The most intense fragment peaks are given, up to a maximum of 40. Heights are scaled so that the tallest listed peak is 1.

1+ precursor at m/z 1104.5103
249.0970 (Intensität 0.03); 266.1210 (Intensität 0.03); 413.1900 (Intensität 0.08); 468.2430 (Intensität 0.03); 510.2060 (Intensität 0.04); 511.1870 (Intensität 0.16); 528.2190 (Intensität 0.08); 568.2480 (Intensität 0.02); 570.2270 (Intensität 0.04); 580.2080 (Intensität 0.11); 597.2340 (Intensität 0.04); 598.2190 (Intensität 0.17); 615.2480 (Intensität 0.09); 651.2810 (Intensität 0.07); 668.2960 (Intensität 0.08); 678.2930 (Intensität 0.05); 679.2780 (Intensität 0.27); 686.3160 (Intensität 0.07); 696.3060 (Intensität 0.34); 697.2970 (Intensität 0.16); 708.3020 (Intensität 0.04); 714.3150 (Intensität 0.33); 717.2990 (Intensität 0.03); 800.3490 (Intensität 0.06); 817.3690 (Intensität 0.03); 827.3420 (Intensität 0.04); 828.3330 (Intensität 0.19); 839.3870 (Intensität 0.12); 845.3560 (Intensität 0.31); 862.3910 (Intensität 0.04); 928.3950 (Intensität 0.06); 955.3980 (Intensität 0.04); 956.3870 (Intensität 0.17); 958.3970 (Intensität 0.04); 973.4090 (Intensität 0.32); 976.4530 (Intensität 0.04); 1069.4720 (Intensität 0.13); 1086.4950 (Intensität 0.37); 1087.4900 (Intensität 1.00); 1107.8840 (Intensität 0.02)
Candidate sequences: {"QHFDSVMQL": "very strong"}
Modified residues: none; Molecular formula: C48H73N13O15S; Mass error: -3.6 ppm; Matched intensity: 79%; Backbone bonds with an ion: 8 of 8; Protein match: MOB kinase activator 1A (MOB1A, Q9H8S9); Taxon: Homo sapiens
Annotated peaks: [(1087.4900, "p-NH3"), (1086.4950, "p-H2O"), (696.3060, "b6-H2O"), (714.3150, "b6"), (973.4090, "b8"), (845.3560, "b7"), (828.3330, "b7-NH3"), (598.2190, "b5-NH3"), (956.3870, "b8-NH3"), (511.1870, "b4-NH3"), (697.2970, "b6-NH3"), (839.3870, "y7"), (615.2480, "b5"), (528.2190, "b4"), (413.1900, "b3"), (686.3160, "a6"), (955.3980, "b8-H2O"), (827.3420, "b7-H2O"), (597.2340, "b5-H2O"), (976.4530, "y8"), (510.2060, "b4-H2O"), (817.3690, "a7"), (266.1210, "b2")]

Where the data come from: The sample comes from Homo sapiens. Experimental condition: material: pleural effusion cells; clinical group: epithelioid malignant pleural mesothelioma; extract: HLA class I peptides (W6/32 immunoprecipitation). Take into account that no protease digestion was applied to these peptides. MS instrument: Bruker Daltonics timsTOF series.